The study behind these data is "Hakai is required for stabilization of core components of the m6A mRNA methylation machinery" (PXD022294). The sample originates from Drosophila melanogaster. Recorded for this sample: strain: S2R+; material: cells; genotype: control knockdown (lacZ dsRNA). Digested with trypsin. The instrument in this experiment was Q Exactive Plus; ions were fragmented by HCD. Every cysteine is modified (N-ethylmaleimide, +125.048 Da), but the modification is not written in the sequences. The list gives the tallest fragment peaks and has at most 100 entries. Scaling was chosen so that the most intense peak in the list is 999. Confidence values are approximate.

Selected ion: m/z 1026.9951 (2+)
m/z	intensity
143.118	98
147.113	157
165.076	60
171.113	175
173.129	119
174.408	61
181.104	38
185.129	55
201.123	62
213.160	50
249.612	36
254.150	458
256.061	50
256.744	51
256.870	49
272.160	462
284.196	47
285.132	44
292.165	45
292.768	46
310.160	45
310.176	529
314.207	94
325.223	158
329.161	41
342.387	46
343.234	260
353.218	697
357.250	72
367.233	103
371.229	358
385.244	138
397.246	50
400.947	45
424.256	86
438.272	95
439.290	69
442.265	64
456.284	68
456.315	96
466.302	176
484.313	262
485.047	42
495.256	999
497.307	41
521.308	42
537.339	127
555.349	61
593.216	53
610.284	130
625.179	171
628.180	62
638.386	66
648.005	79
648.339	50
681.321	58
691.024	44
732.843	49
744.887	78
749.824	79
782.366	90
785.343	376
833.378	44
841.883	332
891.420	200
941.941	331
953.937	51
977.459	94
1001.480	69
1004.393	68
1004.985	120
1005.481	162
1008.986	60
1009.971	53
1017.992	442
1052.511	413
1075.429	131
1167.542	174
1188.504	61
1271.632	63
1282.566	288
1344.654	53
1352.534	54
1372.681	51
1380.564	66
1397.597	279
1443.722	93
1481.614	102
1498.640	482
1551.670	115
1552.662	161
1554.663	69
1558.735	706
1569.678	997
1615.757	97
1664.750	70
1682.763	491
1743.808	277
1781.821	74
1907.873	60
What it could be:
* VATVIATDDDNRTADGQYK: 0.99
Modified residues: none
Chemical formula: C85H137N25O34
Calculated monoisotopic mass: 2051.9760 Da
Matched intensity: 81%
Bond coverage: 17 of 18
Precursor neutral mass: 2051.976 Da
Residues the ladder does not order: N11-R12
Peak labels:
147.113	y1
310.176	y2
495.256	y4
610.284	y5
681.321	y6
782.366	y7
1052.511	y9
1167.542	y10
1282.566	y11
1397.597	y12
1498.640	y13
749.824	y13^2
1569.678	y14
785.343	y14^2
1682.763	y15
841.883	y15^2
1781.821	y16
891.420	y16^2
941.941	y17^2
977.459	y18^2
171.113	b2
272.160	b3
371.229	b4
484.313	b5
555.349	b6
1001.480	b10
1271.632	b12
1372.681	b13
1558.735	b15
1615.757	b16
1743.808	b17
953.937	b18^2
292.165	y2-18
1380.564	y12-17
1481.614	y13-17
1551.670	y14-18
1552.662	y14-17
1664.750	y15-18
833.378	y15-17^2
254.150	b3-18
353.218	b4-18
466.302	b5-18
537.339	b6-18
638.386	b7-18
143.118	a2
343.234	a4
456.315	a5
1017.992	precursor-18^2
173.129	internal TV-28
185.129	internal IA
201.123	internal TV
213.160	internal VI
284.196	internal VIA
314.207	internal TVI
385.244	internal ATVI